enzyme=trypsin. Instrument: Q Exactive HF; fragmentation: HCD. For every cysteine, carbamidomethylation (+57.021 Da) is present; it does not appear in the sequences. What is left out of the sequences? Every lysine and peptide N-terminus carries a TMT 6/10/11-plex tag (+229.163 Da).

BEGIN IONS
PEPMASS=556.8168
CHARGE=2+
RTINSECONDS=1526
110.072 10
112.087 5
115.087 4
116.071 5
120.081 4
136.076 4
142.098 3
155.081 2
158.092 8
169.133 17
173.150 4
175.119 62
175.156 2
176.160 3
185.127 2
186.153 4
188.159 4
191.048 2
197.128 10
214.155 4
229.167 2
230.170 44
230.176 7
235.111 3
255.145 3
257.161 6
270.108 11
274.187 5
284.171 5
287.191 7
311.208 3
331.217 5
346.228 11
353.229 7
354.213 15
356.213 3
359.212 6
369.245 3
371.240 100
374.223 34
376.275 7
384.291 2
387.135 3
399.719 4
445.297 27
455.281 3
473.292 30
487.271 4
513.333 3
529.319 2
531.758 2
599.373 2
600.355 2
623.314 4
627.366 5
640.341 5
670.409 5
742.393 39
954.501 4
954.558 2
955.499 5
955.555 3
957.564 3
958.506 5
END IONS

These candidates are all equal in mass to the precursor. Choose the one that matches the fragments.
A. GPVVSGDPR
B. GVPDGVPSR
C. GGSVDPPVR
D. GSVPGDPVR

D

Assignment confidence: very strong
Identified fragments:
mz,ion
175.119,y1+
274.187,y2+
371.240,y3+
640.341,y6+
287.191,b1+
374.223,b2+
473.292,b3+
627.366,b5+
742.393,b6+
158.092,y1-NH3+
257.161,y2-NH3+
353.229,y3-H2O+
354.213,y3-NH3+
623.314,y6-NH3+
356.213,b2-H2O+
455.281,b3-H2O+
346.228,a2+
445.297,a3+
599.373,a5+
155.081,internal-PG
169.133,internal-VP-CO
197.128,internal-VP
270.108,internal-PGD
112.087,immonium R-NH3
230.170,intact tag